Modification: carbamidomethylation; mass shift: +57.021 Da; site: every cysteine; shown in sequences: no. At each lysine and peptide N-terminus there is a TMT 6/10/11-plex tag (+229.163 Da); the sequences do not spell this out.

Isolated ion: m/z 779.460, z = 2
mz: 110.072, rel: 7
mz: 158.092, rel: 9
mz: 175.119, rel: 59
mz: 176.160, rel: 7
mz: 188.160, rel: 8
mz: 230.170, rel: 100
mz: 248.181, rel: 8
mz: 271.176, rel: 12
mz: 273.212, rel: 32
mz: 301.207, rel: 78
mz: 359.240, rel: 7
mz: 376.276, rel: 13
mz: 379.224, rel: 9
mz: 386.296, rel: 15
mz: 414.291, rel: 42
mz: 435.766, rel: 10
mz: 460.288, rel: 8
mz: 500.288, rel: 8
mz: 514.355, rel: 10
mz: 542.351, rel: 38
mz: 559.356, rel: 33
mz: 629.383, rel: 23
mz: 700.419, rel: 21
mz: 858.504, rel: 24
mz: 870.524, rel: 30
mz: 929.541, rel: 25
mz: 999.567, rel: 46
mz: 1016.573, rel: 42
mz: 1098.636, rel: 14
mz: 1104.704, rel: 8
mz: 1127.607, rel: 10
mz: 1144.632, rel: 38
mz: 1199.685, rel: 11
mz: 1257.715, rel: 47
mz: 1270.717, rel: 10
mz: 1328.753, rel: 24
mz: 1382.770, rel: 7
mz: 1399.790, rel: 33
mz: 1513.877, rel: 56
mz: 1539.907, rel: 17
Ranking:
#1 ALQSAGLEVTAIR	confident
Modified residues: only the fixed ones
Calculated monoisotopic mass: 1556.9089 Da
Cleavages seen: 11 of 12
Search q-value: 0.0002
Protein match: Small ribosomal subunit protein uS11 (rpsK, P66356)
Order taken from the database: G6-L7
Ion assignments:
mz,ion
158.092,y1-NH3
175.119,y1
230.170,intact tag
271.176,y2-NH3
273.212,a1
301.207,b1
359.240,y3
386.296,a2
414.291,b2
460.288,y4
514.355,a3
542.351,b3
559.356,y5
629.383,b4
700.419,b5
858.504,y8
870.524,b7
929.541,y9
999.567,b8
1016.573,y10
1098.636,b9
1127.607,y11-NH3
1144.632,y11
1199.685,b10
1257.715,y12
1270.717,b11

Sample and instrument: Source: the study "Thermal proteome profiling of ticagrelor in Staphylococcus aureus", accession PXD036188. The sample was taken from Staphylococcus aureus. Conditions of this sample: tmt mix: ticagrelor doses and temperatures (2D thermal proteome profiling). Proteolysis was carried out with trypsin. MS used: Q Exactive.